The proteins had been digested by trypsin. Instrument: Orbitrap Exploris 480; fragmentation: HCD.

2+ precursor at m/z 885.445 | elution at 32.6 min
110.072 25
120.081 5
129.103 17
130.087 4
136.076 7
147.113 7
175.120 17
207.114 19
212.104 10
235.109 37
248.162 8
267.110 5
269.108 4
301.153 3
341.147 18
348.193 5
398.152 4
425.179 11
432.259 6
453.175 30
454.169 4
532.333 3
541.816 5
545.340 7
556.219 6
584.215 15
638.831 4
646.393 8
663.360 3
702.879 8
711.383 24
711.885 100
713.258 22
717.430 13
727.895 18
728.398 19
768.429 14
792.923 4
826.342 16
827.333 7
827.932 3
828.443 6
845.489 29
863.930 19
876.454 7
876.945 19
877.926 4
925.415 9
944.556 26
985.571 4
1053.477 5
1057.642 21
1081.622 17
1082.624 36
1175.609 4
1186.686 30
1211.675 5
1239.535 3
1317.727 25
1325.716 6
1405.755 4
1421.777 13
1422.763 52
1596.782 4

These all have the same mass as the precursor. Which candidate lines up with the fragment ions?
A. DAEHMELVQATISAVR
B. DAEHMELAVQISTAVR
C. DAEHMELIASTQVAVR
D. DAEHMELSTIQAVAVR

A

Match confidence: probable
Peak assignments: 110.07 is imm(H), 175.12 is y1, 301.15 is internal QAT, 398.15 is internal EHM, 425.18 is a4, 432.26 is y4, 453.18 is b4, 545.34 is y5, 556.22 is a5, 584.22 is b5, 646.39 is y6, 713.26 is b6, 717.43 is y7, 727.90 is y13++, 728.40 is y13++ isotope, 826.34 is b7, 827.93 is y15++, 845.49 is y8, 876.45 is prec-H2O++, 876.95 is prec-NH3++, 925.42 is b8, 944.56 is y9, 1053.48 is b9, 1057.64 is y10, 1186.69 is y11, 1317.73 is y12